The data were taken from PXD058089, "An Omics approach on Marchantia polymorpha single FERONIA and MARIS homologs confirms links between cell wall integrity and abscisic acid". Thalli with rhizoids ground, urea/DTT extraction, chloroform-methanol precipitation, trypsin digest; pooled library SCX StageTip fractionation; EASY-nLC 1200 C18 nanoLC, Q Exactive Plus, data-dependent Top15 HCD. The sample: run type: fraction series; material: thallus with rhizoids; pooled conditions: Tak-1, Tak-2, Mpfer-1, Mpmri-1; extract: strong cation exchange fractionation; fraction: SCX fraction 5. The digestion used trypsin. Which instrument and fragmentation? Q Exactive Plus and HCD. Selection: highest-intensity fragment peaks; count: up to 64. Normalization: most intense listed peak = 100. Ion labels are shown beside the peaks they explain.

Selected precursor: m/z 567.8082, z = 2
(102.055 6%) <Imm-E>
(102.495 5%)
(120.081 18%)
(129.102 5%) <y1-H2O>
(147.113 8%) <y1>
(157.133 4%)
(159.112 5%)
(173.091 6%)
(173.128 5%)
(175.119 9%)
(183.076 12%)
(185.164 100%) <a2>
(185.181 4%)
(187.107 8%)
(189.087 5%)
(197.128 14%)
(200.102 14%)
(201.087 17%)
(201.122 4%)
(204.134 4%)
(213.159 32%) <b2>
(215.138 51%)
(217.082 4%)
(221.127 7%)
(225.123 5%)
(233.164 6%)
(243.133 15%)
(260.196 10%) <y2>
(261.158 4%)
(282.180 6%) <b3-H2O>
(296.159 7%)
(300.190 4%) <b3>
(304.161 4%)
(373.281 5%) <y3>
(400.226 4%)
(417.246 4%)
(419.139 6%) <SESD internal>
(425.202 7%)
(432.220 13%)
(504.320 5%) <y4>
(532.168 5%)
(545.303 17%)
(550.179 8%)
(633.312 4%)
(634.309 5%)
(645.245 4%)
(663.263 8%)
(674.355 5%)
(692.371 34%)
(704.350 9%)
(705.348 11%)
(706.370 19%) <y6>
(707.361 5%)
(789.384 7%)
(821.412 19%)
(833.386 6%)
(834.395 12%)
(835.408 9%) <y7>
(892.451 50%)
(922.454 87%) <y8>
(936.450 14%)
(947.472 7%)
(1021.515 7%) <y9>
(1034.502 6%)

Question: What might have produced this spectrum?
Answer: LVSESDMILK
Certainty: high, 99%
Alternative assignments: n/a

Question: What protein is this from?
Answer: Lipocalin/cytosolic fatty-acid binding domain-containing protein (AXG93_2294s1110, A0A176WHH1), residues 271 to 280 (other genes whose proteins hold it: 1).

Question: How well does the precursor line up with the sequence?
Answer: The calculated m/z comes out at 567.8074, for an error of +1.4 ppm.

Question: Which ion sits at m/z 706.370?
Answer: m/z 706.370 is y6: the last 6 residues (SDMILK), charge 1+.

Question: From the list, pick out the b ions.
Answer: b2 and b3.